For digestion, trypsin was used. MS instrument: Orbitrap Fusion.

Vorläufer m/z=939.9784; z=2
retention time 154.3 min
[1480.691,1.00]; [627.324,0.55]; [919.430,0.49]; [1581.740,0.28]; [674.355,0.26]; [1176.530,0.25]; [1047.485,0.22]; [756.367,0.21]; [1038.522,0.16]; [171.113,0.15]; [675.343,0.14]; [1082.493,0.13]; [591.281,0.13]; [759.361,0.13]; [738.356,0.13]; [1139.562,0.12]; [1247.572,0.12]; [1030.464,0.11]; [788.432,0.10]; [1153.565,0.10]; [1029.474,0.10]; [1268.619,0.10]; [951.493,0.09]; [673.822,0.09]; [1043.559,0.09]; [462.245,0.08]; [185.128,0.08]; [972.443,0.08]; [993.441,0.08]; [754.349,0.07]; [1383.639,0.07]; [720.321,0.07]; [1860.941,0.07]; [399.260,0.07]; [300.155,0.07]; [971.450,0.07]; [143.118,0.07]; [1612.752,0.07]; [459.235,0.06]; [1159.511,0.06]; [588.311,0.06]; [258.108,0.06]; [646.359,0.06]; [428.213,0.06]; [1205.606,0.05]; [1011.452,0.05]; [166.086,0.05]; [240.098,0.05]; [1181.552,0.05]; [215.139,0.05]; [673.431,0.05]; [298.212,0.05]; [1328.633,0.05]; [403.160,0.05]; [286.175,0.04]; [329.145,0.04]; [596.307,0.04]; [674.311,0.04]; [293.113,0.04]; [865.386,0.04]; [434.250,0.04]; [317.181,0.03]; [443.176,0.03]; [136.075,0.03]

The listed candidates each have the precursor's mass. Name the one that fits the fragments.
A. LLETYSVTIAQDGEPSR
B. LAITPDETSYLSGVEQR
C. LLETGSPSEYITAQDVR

Answer: B (LAITPDETSYLSGVEQR). Matched ions (b and y): 0 for A, 13 for B and 1 for C.

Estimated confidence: almost certain
Fragment matches: y13 = 1480.691, y14 = 1581.740, y9 = 1038.522, y6 = 675.343, y10 = 1139.562, y7 = 788.432, y11 = 1268.619, y8 = 951.493, b2 = 185.128, y12 = 1383.639, b4 = 399.260, y5 = 588.311, b3 = 298.212, AIT internal = 286.175, TPDE internal = 443.176, immonium Y = 136.075